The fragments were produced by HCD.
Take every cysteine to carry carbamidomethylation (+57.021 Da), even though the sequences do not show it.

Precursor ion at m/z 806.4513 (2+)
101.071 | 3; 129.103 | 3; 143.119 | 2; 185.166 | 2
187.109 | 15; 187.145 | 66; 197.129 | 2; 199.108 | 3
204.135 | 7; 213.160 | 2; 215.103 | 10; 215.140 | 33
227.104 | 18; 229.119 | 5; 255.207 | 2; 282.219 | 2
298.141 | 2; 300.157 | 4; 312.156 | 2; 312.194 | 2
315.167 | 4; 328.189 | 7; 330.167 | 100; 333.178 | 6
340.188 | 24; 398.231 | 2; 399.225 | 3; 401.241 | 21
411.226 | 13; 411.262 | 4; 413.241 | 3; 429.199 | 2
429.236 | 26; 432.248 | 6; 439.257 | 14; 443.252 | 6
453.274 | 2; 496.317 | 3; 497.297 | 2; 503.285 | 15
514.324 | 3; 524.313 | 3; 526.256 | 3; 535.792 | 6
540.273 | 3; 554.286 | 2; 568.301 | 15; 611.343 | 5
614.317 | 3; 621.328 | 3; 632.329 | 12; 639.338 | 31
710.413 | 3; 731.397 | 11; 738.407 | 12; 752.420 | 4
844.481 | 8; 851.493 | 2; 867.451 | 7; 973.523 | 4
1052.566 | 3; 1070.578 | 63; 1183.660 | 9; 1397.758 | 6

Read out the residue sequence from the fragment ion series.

At charge 2+, a precursor m/z of 806.4513 gives a neutral mass of 1610.888 Da.

y ions read from the C-terminal end; the starting point is water plus a proton (19.018):
y2 204.135: +185.117 = a gap consistent with G + K
y3 333.178: +129.043 = E
y4 432.248: +99.070 = V
y5 503.285: +71.037 = A
y6 632.329: +129.044 = E
y7 731.397: +99.068 = V
y8 844.481: +113.084 = L/I
y9 973.523: +129.042 = E
y10 1070.578: +97.055 = P
y11 1183.660: +113.082 = L/I
y13 1397.758: +214.098 = a gap consistent with D + V
From: last y ion; to: whole peptide (MH+); difference: 214.14 = a gap consistent with L/I + T

Stepping through the b ions from the N-terminus, beginning from a proton (1.007):
b2 215.140: +214.133 = a gap consistent with L/I + T
b3 330.167: +115.027 = D
b4 429.236: +99.069 = V

Sequence with mass gaps: (214.133 Da)DVLPELVEAVE(185.117 Da). L stands for leucine or isoleucine, which have the same mass.

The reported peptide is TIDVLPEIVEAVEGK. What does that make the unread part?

TI weighs 214.132, for the gap of 214.133.
GK weighs 185.116, for the gap of 185.117.
The whole peptide comes to 1610.877 Da, against 1610.888 measured.

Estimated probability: 99%
Annotated peaks: b3 330.167, a2 187.145, y10 1070.578, b2 215.140, int(PEIVEA) 639.338, b4 429.236, int(LPE) 340.188, a4 401.241, int(PE) 227.104, y5 503.285, int(PEIVE) 568.301, y2-17 187.109, int(VLPE) 439.257, b4-18 411.226, y6 632.329, y7 731.397, int(DV) 215.103, y11 1183.660, y8 844.481, y2 204.135, int(IDV) 328.189, y13 1397.758, y3 333.178, y4 432.248, y10^2 535.792, int(ID) 229.119, y3-18 315.167, int(VEA) 300.157, y9 973.523, int(IVEA) 413.241, b5-18 524.313, int(VEAV) 399.225, y10-18 1052.566, y6-18 614.317, y1-18 129.103, int(PE-28) 199.108, int(VL) 213.160, int(LPEI) 453.274, b2-18 197.129, int(EAVE) 429.199, b3-18 312.156, int(VL-28) 185.166